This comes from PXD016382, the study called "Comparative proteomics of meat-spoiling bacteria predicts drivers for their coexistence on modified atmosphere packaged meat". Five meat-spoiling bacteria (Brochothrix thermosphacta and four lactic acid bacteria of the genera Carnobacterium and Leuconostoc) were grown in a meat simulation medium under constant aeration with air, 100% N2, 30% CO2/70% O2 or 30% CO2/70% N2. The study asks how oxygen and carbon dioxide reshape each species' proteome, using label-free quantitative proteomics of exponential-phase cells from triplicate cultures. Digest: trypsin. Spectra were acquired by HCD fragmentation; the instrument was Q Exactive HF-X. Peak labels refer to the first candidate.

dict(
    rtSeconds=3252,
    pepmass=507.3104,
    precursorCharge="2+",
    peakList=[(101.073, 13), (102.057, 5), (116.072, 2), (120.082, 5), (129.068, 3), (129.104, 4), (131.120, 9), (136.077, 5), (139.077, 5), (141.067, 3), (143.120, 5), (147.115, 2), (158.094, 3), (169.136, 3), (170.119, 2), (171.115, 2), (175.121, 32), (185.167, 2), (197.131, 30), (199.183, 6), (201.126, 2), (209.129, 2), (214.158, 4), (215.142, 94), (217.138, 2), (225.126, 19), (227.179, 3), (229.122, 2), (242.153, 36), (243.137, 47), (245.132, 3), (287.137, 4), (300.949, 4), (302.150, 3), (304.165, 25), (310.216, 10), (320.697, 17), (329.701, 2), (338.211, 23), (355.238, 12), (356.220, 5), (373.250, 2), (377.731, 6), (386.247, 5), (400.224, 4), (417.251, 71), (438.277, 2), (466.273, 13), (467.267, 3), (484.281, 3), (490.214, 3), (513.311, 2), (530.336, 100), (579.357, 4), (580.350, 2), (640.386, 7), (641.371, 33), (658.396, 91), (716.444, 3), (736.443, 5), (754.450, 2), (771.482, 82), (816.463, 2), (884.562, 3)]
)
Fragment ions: 175.121 -> y1 | 304.165 -> y2 | 417.251 -> y3 | 530.336 -> y4 | 658.396 -> y5 | 329.701 -> y5²⁺ | 771.482 -> y6 | 386.247 -> y6²⁺ | 884.562 -> y7 | 243.137 -> b2 | 356.220 -> b3 | 484.281 -> b4 | 158.094 -> y1-NH3 | 287.137 -> y2-NH3 | 400.224 -> y3-NH3 | 513.311 -> y4-NH3 | 640.386 -> y5-H2O | 641.371 -> y5-NH3 | 320.697 -> y5-H2O²⁺ | 754.450 -> y6-NH3 | 377.731 -> y6-NH3²⁺ | 225.126 -> b2-H2O | 338.211 -> b3-H2O | 466.273 -> b4-H2O | 579.357 -> b5-H2O | 102.057 -> a1 | 215.142 -> a2 | 199.183 -> int(LL-CO) | 214.158 -> int(LQ-CO) | 227.179 -> int(LL) | 242.153 -> int(LQ) | 355.238 -> int(LLQ) | 101.073 -> imm. Q
Match: ELLQILER
ID confidence: 0.99
PTMs: none | Precursor error: +14.3 ppm | Share of listed intensity explained: 86% | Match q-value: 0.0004 | Measured neutral mass: 1012.606 Da | Residues the ladder does not order: none